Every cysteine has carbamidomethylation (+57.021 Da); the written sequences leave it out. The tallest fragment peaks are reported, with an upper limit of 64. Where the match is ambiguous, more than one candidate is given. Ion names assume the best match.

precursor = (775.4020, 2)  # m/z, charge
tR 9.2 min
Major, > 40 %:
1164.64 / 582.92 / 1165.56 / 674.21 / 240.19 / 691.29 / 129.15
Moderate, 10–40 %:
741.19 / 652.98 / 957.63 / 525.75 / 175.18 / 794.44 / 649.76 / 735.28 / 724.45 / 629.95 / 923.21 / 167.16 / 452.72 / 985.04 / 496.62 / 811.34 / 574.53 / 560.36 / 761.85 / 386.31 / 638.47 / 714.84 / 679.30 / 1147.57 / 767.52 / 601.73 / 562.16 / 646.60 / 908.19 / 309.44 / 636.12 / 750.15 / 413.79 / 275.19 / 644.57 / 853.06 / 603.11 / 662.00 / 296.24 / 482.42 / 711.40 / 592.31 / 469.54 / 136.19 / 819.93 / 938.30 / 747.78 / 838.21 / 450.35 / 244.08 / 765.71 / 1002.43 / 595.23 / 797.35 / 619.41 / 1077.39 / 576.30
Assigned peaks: 175.18 (y1) | 560.36 (y4) | 674.21 (y5) | 811.34 (y6) | 1164.64 (y9) | 582.92 (y9++) | 386.31 (b3) | 794.44 (y6-NH3) | 1147.57 (y9-NH3) | 240.19 (b2-H2O) | 1165.56 (y9 isotope)
Peptide: KEKPQQHNFTHR, almost certain, 99%
Mods: none
Formula: C67H104N24O19
Theoretical neutral mass: 1548.7910 Da
Error: -1.0 ppm
Matched intensity: 31%
Bond coverage: 5 of 11
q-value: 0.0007
Protein match: Transducin beta-like protein 2 (TBL2, Q9Y4P3)
Neutral mass: 1548.789 Da
Order not fixed by the main ion series: K1-K3, P4-Q6, F9-H11

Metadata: Sample source (organism): Homo sapiens. Conditions of this sample: run type: fraction series; strain: HCCLM3; material: cultured cells; health: hepatocellular carcinoma; medium: DMEM with 10% fetal bovine serum; extract: whole-cell lysate tryptic peptides, high-pH reversed-phase fractionated; fraction: 3. Proteins were subjected to digestion with trypsin. Which instrument and fragmentation? Q Exactive HF and HCD. The fragment scans are low resolution (about ±0.5 m/z).